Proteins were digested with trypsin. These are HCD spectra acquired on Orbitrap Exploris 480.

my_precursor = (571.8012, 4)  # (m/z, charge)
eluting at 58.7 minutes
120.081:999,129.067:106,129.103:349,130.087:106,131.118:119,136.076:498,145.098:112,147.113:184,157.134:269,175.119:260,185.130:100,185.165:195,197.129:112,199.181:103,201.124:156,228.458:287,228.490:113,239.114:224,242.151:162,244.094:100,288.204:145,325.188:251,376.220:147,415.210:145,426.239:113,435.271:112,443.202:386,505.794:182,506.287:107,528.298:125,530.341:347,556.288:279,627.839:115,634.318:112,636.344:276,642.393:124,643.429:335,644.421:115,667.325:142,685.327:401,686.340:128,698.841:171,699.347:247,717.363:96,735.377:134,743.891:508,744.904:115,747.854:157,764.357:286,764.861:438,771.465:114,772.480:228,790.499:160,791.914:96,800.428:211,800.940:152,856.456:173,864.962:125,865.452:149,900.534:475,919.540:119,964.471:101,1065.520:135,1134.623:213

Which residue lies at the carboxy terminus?
Lysine, symbol K.

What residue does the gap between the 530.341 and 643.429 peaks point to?
Difference 113.088, in line with leucine or isoleucine (L/I) (residue mass 113.084).

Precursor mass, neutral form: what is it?
Multiplying (m/z − 1.00728) by 4 gives a neutral mass of 2283.176 Da.

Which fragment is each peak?
m/z 120.081: Imm-F
m/z 129.103: y1-H2O
m/z 130.087: y1-NH3
m/z 147.113: y1
m/z 201.124: internal IS
m/z 239.114: b2
m/z 415.210: a4
m/z 443.202: b4
m/z 530.341: y4
m/z 556.288: b5
m/z 627.839: y10-NH3^2
m/z 636.344: y10^2
m/z 643.429: y5
m/z 667.325: b6-H2O
m/z 685.327: b6
m/z 735.377: y12-NH3^2
m/z 743.891: y12^2
m/z 747.854: b13^2
m/z 790.499: y6
m/z 791.914: y13-NH3^2
m/z 800.428: y13^2
m/z 856.456: y14-NH3^2
m/z 864.962: y14^2
m/z 919.540: y7
m/z 1134.623: y9

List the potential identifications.
* HTGFLEISQHSQEFINRLK | secure

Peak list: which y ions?
y1, y4, y5, y6, y7, y9, y10, y12, y13 and y14.

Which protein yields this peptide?
tRNA methyltransferase 10 homolog C (TRMT10C, Q7L0Y3), residues 381 to 399.

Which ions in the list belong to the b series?
b2, b4, b5, b6 and b13.